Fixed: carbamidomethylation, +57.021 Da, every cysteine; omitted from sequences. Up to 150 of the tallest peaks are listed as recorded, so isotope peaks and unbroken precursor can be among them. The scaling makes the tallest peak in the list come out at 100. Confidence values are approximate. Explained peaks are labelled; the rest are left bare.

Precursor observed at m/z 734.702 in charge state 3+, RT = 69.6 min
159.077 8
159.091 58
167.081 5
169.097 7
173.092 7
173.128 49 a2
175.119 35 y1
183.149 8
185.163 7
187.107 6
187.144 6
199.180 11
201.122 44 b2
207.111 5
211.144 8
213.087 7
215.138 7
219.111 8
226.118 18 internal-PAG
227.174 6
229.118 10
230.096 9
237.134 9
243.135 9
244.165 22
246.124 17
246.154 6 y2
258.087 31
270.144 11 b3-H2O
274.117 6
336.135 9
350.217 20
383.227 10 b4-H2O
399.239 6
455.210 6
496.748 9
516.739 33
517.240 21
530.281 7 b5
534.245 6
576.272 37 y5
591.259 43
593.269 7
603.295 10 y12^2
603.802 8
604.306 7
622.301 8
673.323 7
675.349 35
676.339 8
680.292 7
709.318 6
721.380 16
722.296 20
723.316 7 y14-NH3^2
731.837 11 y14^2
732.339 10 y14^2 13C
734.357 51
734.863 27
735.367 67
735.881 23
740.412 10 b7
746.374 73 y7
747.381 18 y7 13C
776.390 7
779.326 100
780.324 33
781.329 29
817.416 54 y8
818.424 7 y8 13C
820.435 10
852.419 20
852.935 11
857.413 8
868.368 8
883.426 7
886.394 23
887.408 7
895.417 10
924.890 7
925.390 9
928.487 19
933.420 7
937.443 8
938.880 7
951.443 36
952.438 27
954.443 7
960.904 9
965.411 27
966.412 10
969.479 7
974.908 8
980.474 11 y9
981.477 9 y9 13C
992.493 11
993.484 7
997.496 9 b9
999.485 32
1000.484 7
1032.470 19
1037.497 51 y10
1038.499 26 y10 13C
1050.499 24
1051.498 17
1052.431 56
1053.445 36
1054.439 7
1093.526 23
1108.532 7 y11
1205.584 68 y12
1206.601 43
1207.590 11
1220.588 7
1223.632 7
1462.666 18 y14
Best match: TVSIEPLPCPAGYAAVNESAR (prob. 0.99)
PTMs: only the fixed ones; Chemical formula: C95H152N26O32S; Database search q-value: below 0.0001; Source protein: Uncharacterized protein (A0A7M7LJE6); Residues: 1534-1554; Protein's organism: Nasonia vitripennis; Measured neutral mass: 2201.084 Da; Residues whose order the peaks leave open: T1-V2, S3-E5, P6-L7, P8-C9, A15-V16, N17-S19
Probable co-eluting peptide: DSGKYETIGVVSWGMGCAQR (3+, m/z 734.34): 534.245 is y4 | 779.326 is y7 | 781.329 is b7 | 951.443 is b9 | 1050.499 is b10 | 1052.431 is y9

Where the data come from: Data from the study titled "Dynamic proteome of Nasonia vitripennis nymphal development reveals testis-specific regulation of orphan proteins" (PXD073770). Species sampled: Nasonia vitripennis. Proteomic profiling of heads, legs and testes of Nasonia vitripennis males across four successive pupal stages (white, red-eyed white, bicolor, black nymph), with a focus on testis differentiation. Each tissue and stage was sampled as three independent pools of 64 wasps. The protein sample was treated with trypsin for digestion. Note that the instrument was Q Exactive HF.